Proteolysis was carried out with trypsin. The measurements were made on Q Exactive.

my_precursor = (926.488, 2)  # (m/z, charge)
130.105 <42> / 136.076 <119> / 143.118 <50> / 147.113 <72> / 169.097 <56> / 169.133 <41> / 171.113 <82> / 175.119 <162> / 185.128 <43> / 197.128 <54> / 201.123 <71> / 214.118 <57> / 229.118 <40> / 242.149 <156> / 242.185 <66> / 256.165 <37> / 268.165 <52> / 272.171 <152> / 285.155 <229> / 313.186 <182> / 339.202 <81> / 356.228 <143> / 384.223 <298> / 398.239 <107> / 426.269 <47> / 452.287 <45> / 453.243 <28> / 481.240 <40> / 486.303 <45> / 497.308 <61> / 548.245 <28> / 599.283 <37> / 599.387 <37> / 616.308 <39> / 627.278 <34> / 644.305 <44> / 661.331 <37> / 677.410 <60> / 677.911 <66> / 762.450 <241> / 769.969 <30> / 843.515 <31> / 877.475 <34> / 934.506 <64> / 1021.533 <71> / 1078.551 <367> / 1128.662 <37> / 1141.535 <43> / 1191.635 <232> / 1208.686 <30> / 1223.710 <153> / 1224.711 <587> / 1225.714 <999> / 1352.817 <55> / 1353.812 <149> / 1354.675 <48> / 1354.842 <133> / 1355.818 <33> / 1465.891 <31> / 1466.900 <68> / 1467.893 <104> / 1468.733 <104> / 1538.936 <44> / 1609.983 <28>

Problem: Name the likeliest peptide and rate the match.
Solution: {"IGNVNYLGSGDYITIPR": "confident, 99%"}

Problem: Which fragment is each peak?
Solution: 1078.551: y10 | 384.223: b4 | 762.450: y6 | 1191.635: y11 | 285.155: b3 | 175.119: y1 | 272.171: y2 | 356.228: a4 | 136.076: Imm-Y | 1468.733: y13 | 171.113: b2 | 1021.533: y9 | 934.506: y8 | 143.118: a2 | 486.303: y4 | 644.305: b6-NH3 | 481.240: b5-NH3 | 599.387: y5 | 661.331: b6 | 877.475: y7

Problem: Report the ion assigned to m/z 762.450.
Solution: m/z 762.450 is labelled y6, which refers to the last 6 residues (YITIPR), charge 1+.

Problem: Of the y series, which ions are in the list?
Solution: y1, y2, y4, y5, y6, y7, y8, y9, y10, y11 and y13.

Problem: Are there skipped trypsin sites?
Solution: There are none.

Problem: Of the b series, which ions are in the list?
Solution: b2, b3, b4 and b6.